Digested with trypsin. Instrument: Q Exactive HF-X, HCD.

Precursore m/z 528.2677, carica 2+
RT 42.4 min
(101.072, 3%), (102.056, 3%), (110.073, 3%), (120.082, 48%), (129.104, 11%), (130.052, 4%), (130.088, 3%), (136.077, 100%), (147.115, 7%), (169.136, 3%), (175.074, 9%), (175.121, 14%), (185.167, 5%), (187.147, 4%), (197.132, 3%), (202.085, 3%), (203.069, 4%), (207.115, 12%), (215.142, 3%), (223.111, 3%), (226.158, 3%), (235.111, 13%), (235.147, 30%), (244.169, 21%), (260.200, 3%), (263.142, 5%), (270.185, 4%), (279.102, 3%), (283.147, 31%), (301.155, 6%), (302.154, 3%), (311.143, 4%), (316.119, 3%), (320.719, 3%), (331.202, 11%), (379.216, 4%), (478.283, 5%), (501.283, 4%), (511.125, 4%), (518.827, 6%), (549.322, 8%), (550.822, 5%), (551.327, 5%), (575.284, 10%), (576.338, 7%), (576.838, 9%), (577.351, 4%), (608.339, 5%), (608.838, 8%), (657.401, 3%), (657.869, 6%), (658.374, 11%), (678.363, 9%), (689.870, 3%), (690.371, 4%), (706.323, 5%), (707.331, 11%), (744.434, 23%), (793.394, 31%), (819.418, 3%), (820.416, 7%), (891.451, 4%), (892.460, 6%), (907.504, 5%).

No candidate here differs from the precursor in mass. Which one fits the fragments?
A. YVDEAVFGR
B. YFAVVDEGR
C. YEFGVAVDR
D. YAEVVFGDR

The peptide is YVDEAVFGR (A). Matched b and y ions: 8 for A, 4 for B, 2 for C and 3 for D.

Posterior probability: 99%
Interpreted peaks: 102.056 = E immonium | 120.082 = F immonium | 136.077 = Y immonium | 175.121 = y1+ | 235.147 = a2+ | 263.142 = b2+ | 316.119 = DEA internal | 379.216 = y3+ | 478.283 = y4+ | 549.322 = y5+ | 678.363 = y6+ | 793.394 = y7+ | 892.460 = y8+
Looks chimeric with: FYSNVLSPK, charge 2, m/z 527.79; its peaks: 147.115 = y1+ | 244.169 = y2+ | 311.143 = b2+ | 331.202 = y3+ | 657.401 = y6+ | 744.434 = y7+ | 907.504 = y8+